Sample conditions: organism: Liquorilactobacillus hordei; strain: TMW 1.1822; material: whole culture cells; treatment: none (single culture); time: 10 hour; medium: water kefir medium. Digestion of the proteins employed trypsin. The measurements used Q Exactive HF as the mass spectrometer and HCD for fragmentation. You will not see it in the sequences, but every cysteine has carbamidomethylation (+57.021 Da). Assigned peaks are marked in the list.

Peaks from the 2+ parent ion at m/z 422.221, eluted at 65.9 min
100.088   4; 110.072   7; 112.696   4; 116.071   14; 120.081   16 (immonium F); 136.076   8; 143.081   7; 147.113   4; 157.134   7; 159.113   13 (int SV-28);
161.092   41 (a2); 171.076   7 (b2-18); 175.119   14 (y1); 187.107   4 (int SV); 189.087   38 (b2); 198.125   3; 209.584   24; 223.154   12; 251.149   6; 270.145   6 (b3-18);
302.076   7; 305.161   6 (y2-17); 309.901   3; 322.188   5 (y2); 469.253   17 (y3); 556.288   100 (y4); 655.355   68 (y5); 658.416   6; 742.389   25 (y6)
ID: TSVSFFR
Confidence: high
Mods: none | Theoretical neutral mass: 842.4287 Da | Share of listed intensity explained: 76% | Bond coverage: 6 of 6 | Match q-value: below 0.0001 | Residues whose order the peaks leave open: none